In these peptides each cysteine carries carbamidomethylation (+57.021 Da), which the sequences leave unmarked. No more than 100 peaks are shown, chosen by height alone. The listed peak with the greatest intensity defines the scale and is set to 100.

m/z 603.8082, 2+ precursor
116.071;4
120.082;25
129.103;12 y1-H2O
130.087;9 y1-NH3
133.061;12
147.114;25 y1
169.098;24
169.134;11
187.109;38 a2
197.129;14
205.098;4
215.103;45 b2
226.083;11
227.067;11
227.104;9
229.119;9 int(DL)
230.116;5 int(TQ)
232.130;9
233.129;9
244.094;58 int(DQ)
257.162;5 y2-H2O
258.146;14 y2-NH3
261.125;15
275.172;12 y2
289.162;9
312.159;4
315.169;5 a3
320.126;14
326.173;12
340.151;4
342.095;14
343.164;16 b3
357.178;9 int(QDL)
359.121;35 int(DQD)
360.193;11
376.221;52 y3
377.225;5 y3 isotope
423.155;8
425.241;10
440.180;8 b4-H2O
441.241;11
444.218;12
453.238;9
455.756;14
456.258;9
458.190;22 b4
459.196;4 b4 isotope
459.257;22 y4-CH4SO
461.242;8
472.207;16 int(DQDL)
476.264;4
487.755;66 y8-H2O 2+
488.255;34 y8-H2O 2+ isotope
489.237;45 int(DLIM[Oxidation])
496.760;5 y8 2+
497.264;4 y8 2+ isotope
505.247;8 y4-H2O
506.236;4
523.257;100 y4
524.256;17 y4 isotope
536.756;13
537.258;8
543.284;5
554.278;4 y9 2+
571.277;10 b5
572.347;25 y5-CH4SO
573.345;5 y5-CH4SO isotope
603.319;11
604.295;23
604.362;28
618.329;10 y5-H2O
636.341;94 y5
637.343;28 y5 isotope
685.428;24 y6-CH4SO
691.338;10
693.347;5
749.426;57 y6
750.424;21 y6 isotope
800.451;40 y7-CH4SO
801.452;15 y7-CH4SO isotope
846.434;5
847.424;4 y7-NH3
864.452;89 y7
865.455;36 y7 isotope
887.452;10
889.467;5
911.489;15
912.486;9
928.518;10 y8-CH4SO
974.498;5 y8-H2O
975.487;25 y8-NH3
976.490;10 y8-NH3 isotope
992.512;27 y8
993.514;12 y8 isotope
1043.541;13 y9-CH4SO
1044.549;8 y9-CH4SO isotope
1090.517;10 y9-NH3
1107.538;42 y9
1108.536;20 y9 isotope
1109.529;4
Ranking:
- VDQDLIM[Oxidation]TQK (confidence 99%)
Molecular formula: C50H87N13O19S | Calculated monoisotopic mass: 1205.5962 Da | Explained intensity: 74% | Bond coverage: 9 of 9 | Protein: Fatty-acid amide hydrolase 2 (FAAH2, Q6GMR7) | Residues: 322-331

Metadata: Sample source (organism): Homo sapiens. Digestion was done with trypsin. Tandem mass spectra were obtained by HCD.